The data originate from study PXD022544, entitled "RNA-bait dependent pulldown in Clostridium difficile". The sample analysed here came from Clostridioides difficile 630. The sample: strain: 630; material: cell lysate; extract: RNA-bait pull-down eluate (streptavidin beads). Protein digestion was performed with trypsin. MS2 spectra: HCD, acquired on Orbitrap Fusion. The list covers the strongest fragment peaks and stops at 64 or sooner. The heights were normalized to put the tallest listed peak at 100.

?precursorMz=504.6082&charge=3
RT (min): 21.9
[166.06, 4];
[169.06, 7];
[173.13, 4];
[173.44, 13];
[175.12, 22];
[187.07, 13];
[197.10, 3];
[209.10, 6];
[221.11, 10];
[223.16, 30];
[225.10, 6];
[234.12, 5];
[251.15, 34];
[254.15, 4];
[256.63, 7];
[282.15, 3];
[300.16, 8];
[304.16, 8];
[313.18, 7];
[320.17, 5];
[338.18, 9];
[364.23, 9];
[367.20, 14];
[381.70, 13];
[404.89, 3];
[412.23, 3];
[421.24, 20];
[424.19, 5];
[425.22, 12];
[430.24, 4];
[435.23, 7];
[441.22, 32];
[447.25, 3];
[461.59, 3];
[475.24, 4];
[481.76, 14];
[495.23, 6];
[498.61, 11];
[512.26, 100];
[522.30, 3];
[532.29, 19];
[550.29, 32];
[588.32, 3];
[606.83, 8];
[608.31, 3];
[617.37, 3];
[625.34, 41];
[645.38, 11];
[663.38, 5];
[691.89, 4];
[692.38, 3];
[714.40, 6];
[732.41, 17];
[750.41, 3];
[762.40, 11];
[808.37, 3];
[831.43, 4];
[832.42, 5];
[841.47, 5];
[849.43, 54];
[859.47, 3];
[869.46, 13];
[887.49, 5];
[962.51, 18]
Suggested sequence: EGLLHISHIAHER
ID confidence: confident
Chemical formula: C66H106N22O19; Theoretical neutral mass: 1510.8005 Da; Intensity explained: 85%; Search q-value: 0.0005; Residues the ladder does not order: L4-H5
Fragment assignments:
b2-H2O	169.06
y1	175.12
b2	187.07
int(SH-CO)	197.10
int(AH)	209.10
y3++	221.11
int(LH-CO)	223.16
int(SH)	225.10
int(LH)	251.15
y4++	256.63
b3-H2O	282.15
b3	300.16
y2	304.16
y5++	313.18
int(HIS-H2O)	320.17
int(HIS)	338.18
int(LLH)	364.23
y6++	381.70
y10+++	404.89
y3-NH3	424.19
y7++	425.22
b8-H2O++	435.23
y3	441.22
y12+++	461.59
int(HISH)	475.24
y8++	481.76
y4-NH3	495.23
prec-H2O+++	498.61
y4	512.26
a5	522.30
b5-H2O	532.29
b5	550.29
y10++	606.83
y5-NH3	608.31
y5	625.34
b6-H2O	645.38
b6	663.38
y12++	691.89
b7-H2O	732.41
b7	750.41
y6	762.40
y7-H2O	831.43
y7	849.43
b8-H2O	869.46
y8	962.51